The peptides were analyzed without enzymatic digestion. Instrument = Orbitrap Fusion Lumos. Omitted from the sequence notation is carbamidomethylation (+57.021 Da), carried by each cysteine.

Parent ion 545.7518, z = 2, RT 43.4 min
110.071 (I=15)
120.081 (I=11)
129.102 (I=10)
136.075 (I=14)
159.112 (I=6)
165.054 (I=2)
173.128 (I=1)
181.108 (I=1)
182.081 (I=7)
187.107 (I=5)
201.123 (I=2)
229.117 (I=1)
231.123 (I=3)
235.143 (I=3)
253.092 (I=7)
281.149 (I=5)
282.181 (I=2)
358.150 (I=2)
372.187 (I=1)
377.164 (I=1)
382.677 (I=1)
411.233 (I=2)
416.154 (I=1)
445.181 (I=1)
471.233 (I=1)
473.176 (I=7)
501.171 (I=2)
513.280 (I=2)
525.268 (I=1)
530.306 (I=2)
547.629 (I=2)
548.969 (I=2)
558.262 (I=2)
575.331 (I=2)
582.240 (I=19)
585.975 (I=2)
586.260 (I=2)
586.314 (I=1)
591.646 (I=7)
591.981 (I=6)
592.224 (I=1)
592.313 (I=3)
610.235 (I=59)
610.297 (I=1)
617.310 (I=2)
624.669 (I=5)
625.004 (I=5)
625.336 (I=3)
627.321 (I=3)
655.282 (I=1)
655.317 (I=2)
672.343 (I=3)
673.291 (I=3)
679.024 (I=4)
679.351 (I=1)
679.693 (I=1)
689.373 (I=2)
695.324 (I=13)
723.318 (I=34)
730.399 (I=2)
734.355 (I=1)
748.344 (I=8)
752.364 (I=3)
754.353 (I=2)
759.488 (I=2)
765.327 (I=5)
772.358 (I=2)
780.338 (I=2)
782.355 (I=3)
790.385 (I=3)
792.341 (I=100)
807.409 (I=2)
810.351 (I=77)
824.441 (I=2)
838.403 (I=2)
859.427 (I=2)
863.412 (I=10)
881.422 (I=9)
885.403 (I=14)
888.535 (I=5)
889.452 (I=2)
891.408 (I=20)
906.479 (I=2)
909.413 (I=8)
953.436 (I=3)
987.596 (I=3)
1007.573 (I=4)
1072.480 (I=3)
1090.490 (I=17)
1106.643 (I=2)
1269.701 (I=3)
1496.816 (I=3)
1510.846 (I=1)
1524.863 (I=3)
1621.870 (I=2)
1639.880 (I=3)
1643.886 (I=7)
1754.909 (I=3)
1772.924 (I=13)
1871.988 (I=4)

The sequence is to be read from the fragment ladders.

Since the precursor at m/z 545.7518 has charge 2+, its neutral mass is 1089.489 Da.

y ions, from the C-terminus, starting at water plus a proton (19.018):
y1 182.081: +163.063 = Y
y2 281.149: +99.068 = V
y ion 838.403: +557.254 = a gap of unknown composition
y ion 953.436: +115.033 = D
The gap from the last y ion to the whole peptide (MH+) is 137.06, which corresponds to H

Beginning at a proton (1.007), read the b ions from the N-terminus:
b2 253.092: +252.085 = a gap, perhaps D + H
b3 416.154: +163.062 = Y
b4 473.176: +57.022 = G
b5 610.235: +137.059 = H
b6 723.318: +113.083 = L/I
b7 810.351: +87.033 = S
b8 909.413: +99.062 = V
From: last b ion; to: whole peptide (MH+ - H2O); difference: 163.07 = Y

Assigned peptide HDYGHLSVY, theoretical mass 1089.488 Da. Caveat: nothing in these steps tells L from I.

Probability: 0.99
Peak labels:
110.071	H immonium
136.075	Y immonium
159.112	int(SV-CO)
173.128	int(LS-CO)
182.081	y1
187.107	int(SV)
201.123	int(LS)
253.092	b2
281.149	y2
358.150	int(YGH)
416.154	b3
445.181	a4
471.233	int(YGHL)
473.176	b4
582.240	a5
592.224	b5-H2O
610.235	b5
695.324	a6
723.318	b6
782.355	a7
792.341	b7-H2O
810.351	b7
838.403	y7
881.422	a8
891.408	b8-H2O
909.413	b8
953.436	y8
1090.490	precursor